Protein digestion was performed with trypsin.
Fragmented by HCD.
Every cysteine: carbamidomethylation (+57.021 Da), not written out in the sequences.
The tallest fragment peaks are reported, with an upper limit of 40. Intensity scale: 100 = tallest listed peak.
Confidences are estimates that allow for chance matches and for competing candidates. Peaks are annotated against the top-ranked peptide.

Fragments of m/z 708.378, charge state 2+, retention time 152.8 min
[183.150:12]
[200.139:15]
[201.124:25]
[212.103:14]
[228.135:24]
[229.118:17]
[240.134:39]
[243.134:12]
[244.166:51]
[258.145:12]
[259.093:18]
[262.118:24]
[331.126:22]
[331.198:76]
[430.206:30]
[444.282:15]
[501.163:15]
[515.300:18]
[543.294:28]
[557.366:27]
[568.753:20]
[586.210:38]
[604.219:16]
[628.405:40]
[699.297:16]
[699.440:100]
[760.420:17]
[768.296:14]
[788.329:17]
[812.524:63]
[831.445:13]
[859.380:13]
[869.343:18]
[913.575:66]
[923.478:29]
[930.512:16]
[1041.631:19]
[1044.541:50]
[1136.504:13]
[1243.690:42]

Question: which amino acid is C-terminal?
The residue is lysine (K).

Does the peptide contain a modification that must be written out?
Yes, it is modified: carbamylation on the N-terminus.

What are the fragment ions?
244.166: y2 +PK, 331.198: y3 +S, 444.282: y4 +L, 557.366: y5 +L, 628.405: y6 +A, 699.440: y7 +A, 812.524: y8 +L, 913.575: y9 +T, 1041.631: y10 +Q, 1243.690: y12 +SD, 604.219: b5, 859.380: b8 +LAA, 586.210: b5-H2O, 699.297: b6-H2O, 201.124: LS internal, 331.126: SDQ internal

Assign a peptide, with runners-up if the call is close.
[+43.0058]-ESDQTLAALLSPK, near certain, 99%

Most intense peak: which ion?
The peak at m/z 699.440 belongs to y7, i.e. the last 7 residues (AALLSPK), charge 1+.

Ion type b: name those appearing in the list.
b5 and b8.